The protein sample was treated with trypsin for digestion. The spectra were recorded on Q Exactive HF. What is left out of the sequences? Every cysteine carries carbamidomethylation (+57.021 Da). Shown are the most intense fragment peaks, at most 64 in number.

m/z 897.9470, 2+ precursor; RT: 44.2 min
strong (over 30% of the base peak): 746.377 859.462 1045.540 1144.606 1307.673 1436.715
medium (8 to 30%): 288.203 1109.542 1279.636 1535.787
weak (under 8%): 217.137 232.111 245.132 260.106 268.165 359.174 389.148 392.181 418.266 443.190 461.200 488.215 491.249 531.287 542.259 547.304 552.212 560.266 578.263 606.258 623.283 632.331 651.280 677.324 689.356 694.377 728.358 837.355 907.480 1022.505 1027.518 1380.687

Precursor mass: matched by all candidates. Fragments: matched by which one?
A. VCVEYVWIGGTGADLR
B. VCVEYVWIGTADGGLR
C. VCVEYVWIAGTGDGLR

A, VCVEYVWIGGTGADLR.

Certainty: confident, 99%
Annotated peaks: [(232.111, "a2"), (260.106, "b2"), (288.203, "y2"), (359.174, "b3"), (389.148, "CVE internal"), (392.181, "VEY internal"), (488.215, "b4"), (491.249, "VEYV internal"), (531.287, "y5"), (552.212, "CVEY internal"), (578.263, "EYVW internal"), (623.283, "a5"), (632.331, "y6"), (651.280, "b5"), (689.356, "y7"), (746.377, "y8"), (859.462, "y9"), (1045.540, "y10"), (1144.606, "y11"), (1307.673, "y12"), (1436.715, "y13"), (1535.787, "y14")]